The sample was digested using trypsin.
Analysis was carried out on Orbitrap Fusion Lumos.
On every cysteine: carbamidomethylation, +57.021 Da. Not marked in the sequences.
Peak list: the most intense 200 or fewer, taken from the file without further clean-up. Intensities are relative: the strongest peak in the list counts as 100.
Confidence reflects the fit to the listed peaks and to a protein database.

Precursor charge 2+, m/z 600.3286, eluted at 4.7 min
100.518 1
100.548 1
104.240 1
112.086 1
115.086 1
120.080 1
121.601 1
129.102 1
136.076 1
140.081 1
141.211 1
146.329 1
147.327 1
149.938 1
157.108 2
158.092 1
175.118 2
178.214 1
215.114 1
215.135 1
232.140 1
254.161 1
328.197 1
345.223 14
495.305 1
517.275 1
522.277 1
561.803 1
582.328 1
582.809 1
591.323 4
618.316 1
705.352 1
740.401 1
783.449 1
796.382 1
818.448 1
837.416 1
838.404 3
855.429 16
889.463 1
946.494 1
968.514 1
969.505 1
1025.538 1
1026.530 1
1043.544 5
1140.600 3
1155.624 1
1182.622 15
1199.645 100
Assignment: RPGAISTGDVAR
Conf.: 0.90
Modified residues: none
Chemical formula: C49H86N18O17
Theoretical neutral mass: 1198.6418 Da
Explained intensity: 85%
Bond coverage: 9 of 11
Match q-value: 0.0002
Precursor neutral mass: 1198.643 Da
Order not fixed by the main ion series: A4-I5, V10-A11
Peaks accounted for:
- R-17 immonium, 112.086
- y1-18, 157.108
- y1-17, 158.092
- y1, 175.118
- b2, 254.161
- y3-17, 328.197
- y3, 345.223
- b5, 495.305
- y5, 517.275
- y11^2, 522.277
- b6, 582.328
- p-18^2, 591.323
- y6, 618.316
- y7, 705.352
- b8, 740.401
- b9-18, 837.416
- b9-17, 838.404
- b9, 855.429
- y9, 889.463
- y10, 946.494
- b11, 1025.538
- y11, 1043.544
- p, 1199.645